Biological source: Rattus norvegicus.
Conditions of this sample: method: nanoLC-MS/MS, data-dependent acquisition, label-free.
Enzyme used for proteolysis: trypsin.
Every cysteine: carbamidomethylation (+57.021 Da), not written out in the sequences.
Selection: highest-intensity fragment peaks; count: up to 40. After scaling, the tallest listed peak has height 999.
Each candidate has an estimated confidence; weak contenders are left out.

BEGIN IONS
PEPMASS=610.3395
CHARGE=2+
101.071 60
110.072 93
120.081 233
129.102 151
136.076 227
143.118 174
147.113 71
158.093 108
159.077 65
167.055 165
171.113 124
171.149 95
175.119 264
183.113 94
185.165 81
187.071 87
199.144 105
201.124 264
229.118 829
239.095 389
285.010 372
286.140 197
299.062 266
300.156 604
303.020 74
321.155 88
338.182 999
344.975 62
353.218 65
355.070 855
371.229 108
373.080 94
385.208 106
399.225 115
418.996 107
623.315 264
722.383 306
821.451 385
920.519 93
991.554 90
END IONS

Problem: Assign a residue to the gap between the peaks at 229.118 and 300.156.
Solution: Taking the difference yields 71.038, in agreement with alanine (A), residue mass 71.037.

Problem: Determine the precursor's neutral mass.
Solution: Multiplying (m/z − 1.00728) by 2 gives a neutral mass of 1218.664 Da.

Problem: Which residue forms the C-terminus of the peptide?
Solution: R, that is, arginine.

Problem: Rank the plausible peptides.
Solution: LDAVVVGIDYR, probable, 85% / LDAVVVGLDYR, unlikely, 10%

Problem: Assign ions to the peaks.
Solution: 338.182 y2 | 229.118 b2 | 300.156 b3 | 821.451 y7 | 722.383 y6 | 623.315 y5 | 175.119 y1 | 201.124 a2 | 136.076 imm Y | 286.140 internal DAV | 143.118 internal AV-CO | 171.113 internal AV | 399.225 b4 | 158.093 y1-NH3 | 371.229 a4 | 385.208 internal DAVV | 199.144 internal VV | 171.149 internal VV-CO | 920.519 y8 | 991.554 y9 | 321.155 y2-NH3 | 187.071 internal DA | 159.077 internal DA-CO

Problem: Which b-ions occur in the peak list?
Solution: b2, b3 and b4.

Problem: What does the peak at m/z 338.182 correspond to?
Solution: The ion at m/z 338.182 is y2, corresponding to the last 2 residues (YR), charge 1+.

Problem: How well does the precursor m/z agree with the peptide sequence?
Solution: Calculated m/z: 610.3377; error: +3.0 ppm.

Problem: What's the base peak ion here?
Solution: The peak at m/z 338.182 comes from y2, that is, the last 2 residues (YR), charge 1+.